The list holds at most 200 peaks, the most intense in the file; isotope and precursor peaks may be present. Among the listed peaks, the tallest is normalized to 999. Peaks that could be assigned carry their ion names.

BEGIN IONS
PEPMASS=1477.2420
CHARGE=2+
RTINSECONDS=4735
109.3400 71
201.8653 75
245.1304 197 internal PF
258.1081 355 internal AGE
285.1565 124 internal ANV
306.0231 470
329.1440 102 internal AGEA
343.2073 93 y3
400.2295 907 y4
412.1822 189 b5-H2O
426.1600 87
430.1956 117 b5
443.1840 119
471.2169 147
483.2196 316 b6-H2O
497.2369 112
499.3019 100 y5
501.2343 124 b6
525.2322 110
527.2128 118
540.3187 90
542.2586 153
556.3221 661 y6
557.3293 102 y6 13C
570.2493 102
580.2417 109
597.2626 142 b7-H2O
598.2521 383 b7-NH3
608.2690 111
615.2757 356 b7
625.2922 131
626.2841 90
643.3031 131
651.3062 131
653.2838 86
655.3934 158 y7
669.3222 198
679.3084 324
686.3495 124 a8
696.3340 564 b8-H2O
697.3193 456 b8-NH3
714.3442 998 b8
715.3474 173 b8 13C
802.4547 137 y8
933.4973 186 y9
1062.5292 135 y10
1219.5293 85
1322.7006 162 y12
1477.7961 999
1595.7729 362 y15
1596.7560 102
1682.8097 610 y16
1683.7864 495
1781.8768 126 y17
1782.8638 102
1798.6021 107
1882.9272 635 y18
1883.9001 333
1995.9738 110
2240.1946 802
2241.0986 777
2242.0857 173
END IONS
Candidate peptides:
- ATAGEANVPFITVSGSEFLEMFVGVGPAR | high
Chemical formula: C133H205N33O41S
Precursor error: +0.1 ppm
Backbone bonds with an ion: 17 of 28
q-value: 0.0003
Taxon: Homo sapiens
Order taken from the database: A1-E5, P9-I11, G15-E17, F18-L19, P27-R29

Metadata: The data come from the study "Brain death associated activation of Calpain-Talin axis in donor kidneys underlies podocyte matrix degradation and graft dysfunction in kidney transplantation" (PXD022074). The sample was taken from Homo sapiens. Sample conditions: run type: fraction series; material: kidney cortex biopsy, pooled; fraction: gel slice 09. Proteins were proteolysed with trypsin. The mass spectrometer was Q Exactive HF.